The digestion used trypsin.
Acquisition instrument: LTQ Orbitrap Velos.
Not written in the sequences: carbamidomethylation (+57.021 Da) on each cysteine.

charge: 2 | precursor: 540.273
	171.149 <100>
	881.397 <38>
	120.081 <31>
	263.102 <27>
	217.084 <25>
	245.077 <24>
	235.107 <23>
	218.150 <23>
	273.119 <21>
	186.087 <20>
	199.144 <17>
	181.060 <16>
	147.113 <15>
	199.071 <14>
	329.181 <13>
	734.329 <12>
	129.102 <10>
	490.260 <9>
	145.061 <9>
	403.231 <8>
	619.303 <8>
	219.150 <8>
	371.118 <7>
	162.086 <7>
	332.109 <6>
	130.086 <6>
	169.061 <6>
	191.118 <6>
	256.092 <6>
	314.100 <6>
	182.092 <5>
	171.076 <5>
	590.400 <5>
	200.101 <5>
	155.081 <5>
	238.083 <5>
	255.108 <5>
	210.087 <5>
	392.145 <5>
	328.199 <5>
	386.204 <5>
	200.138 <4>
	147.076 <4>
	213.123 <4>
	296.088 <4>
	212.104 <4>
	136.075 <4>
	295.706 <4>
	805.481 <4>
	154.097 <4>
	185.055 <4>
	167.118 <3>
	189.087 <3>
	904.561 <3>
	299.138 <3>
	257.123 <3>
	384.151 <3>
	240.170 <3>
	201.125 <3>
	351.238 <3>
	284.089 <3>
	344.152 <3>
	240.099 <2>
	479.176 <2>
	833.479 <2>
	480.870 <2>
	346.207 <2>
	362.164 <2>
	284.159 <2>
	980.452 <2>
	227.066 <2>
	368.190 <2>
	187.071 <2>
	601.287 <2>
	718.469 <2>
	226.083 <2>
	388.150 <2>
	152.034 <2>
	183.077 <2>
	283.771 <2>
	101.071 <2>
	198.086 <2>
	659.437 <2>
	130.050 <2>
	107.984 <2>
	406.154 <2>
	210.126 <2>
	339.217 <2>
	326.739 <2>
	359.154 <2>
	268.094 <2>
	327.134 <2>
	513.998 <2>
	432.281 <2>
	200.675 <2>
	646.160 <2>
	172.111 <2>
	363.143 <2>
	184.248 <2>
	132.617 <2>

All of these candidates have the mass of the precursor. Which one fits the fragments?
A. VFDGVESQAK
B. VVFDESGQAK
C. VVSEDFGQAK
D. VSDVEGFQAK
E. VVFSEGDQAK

Option B, VVFDESGQAK. Count of matched b and y ions: 6 for A, 10 for B, 8 for C, 5 for D and 8 for E.

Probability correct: 99%
Fragment assignments: 147.113: y_1; 218.150: y_2; 403.231: y_4; 490.260: y_5; 619.303: y_6; 881.397: y_8; 980.452: y_9; 199.144: b_2; 346.207: b_3; 734.329: b_7; 129.102: y_1-H2O; 130.086: y_1-NH3; 200.138: y_2-H2O; 201.125: y_2-NH3; 329.181: y_3-NH3; 386.204: y_4-NH3; 601.287: y_6-H2O; 359.154: y_7-NH3^2+; 328.199: b_3-H2O; 171.149: a_2; 145.061: int. SG; 186.087: int. GQ; 200.101: int. QA; 227.066: int. DE-H2O; 235.107: int. FD-CO; 245.077: int. DE; 255.108: int. SGQ-H2O; 257.123: int. GQA; 263.102: int. FD; 273.119: int. SGQ; 314.100: int. DES-H2O; 332.109: int. DES; 392.145: int. FDE; 479.176: int. FDES; 101.071: Q immonium; 120.081: F immonium